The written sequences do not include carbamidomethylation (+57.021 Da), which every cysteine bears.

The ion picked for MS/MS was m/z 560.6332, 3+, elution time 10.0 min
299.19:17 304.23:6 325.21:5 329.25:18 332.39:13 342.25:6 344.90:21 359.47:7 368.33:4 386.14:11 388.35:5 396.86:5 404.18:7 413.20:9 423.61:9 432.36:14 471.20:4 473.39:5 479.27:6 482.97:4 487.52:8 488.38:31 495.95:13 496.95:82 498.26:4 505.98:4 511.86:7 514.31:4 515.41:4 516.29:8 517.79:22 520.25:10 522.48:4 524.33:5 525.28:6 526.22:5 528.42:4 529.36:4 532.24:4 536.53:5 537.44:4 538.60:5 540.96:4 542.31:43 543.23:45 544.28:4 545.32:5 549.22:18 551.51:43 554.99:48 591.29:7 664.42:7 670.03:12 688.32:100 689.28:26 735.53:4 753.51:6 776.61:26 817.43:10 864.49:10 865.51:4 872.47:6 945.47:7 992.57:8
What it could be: {"KGRPPKAGAEPASERE": "99%"}
Modifications: none
Chemical formula: C70H118N24O24
Calculated monoisotopic mass: 1678.8751 Da
Precursor mass error: +1.6 ppm
Share of listed intensity explained: 48%
Neutral mass: 1678.878 Da
Order taken from the database: G2-R3, P4-K6, S13-E14, R15-E16
Peaks accounted for:
299.19 17 unassigned
304.23 6 y2
325.21 5 b3-17
329.25 18 unassigned
332.39 13 unassigned
342.25 6 b3
344.90 21 y6(2+)
359.47 7 unassigned
368.33 4 unassigned
386.14 11 unassigned
388.35 5 unassigned
396.86 5 b8(2+)
404.18 7 unassigned
413.20 9 unassigned
423.61 9 unassigned
432.36 14 b9(2+)
471.20 4 unassigned
473.39 5 y9(2+)
479.27 6 unassigned
482.97 4 unassigned
487.52 8 unassigned
488.38 31 unassigned
495.95 13 unassigned
496.95 82 b10(2+)
498.26 4 unassigned
505.98 4 unassigned
511.86 7 unassigned
514.31 4 unassigned
515.41 4 unassigned
516.29 8 unassigned
517.79 22 unassigned
520.25 10 y4
522.48 4 unassigned
524.33 5 unassigned
525.28 6 unassigned
526.22 5 unassigned
528.42 4 unassigned
529.36 4 unassigned
532.24 4 unassigned
536.53 5 unassigned
537.44 4 unassigned
538.60 5 unassigned
540.96 4 unassigned
542.31 43 unassigned
543.23 45 unassigned
544.28 4 unassigned
545.32 5 b11(2+)
549.22 18 unassigned
551.51 43 unassigned
554.99 48 prec-18(3+)
591.29 7 y5
664.42 7 b6
670.03 12 y13(2+)
688.32 100 y6
689.28 26 y6 iso1
735.53 4 b7
753.51 6 unassigned
776.61 26 y15(2+)
817.43 10 y7
864.49 10 unassigned
865.51 4 unassigned
872.47 6 unassigned
945.47 7 y9
992.57 8 b10

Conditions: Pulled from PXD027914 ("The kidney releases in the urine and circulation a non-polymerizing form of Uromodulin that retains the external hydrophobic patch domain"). The sample material stems from Homo sapiens. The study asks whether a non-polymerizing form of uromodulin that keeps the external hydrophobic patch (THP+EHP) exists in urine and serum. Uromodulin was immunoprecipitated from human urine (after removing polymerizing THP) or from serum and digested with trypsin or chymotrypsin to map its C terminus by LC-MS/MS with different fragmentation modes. Conditions of this sample: method: Orbitrap Fusion Lumos, chymotrypsin digest, CID. The proteins had been digested by chymotrypsin. The data were collected using CID fragmentation. Fragment tolerance: 0.5 m/z.